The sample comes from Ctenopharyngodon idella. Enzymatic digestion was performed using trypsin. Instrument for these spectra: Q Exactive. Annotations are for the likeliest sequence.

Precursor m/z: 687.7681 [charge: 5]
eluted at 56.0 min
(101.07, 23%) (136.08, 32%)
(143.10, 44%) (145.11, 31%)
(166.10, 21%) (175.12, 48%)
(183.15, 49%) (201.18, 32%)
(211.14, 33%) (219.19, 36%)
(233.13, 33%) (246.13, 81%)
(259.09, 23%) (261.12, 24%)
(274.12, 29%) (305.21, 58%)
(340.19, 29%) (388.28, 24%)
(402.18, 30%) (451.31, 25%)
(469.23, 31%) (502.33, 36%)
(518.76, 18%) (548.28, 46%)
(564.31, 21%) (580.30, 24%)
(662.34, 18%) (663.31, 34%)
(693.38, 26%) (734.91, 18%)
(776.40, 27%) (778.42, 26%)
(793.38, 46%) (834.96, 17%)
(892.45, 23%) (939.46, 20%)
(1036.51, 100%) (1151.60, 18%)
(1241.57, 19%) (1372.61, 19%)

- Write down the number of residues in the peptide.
  23 residues.

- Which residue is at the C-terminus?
  Arginine, symbol R.

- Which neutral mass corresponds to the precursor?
  By the relation M = (m/z − 1.00728) × 5, M is 3433.804 Da.

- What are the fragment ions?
  175.12 y1
548.28 y4
663.31 y5
776.40 y6
939.46 y7
1036.51 y8
518.76 y8^2
734.91 y9^2
778.42 y10^2
834.96 y11^2
274.12 b2
402.18 b3
1151.60 b7
246.13 a2
183.15 int PL-CO
211.14 int PL
233.13 int PY-CO
259.09 int EE
261.12 int PY
340.19 int PLE
469.23 int PLEE
101.07 imm. Q
136.08 imm. Y
305.21 whole tag

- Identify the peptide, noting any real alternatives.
  * C(+57.02)LQESTK(+304.21)PLEEFLSK(+304.21)PYIDMIER - very high

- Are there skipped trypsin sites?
  There are none.

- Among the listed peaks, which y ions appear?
  y1, y4, y5, y6, y7, y8, y9, y10 and y11.

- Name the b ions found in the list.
  b2, b3 and b7.